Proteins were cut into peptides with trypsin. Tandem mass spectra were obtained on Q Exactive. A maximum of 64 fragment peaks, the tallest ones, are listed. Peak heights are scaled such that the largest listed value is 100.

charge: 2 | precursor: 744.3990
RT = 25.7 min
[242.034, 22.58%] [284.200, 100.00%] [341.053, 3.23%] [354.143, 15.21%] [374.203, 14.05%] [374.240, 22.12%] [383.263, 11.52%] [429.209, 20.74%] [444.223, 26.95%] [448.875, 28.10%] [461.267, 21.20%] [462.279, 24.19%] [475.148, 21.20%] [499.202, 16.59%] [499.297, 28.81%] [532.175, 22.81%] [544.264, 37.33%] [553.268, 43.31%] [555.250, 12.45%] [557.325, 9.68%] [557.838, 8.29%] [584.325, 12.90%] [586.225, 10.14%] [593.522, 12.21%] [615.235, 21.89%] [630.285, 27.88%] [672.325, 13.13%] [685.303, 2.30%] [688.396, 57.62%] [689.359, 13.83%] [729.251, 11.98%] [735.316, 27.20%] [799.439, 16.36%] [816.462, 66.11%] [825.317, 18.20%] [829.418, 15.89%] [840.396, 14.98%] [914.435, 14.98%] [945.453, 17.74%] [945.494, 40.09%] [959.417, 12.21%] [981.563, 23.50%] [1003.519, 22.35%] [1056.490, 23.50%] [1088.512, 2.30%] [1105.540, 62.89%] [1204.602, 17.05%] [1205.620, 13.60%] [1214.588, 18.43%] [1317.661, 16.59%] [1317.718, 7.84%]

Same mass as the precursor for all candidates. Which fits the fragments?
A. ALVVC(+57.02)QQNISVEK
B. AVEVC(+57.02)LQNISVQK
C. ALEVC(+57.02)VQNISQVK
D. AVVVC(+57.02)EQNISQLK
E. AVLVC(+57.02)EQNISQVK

E; AVLVC(+57.02)EQNISQVK.

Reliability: 99%
Fragment ions:
284.200 → b3
816.462 → y7
1105.540 → y9
688.396 → y6
553.268 → y9^2+
945.494 → y8
544.264 → y9-H2O^2+
374.240 → y3
461.267 → y4
1204.602 → y10
1317.661 → y11
799.439 → y7-NH3
914.435 → b8
383.263 → b4
557.325 → y5-NH3
1088.512 → y9-NH3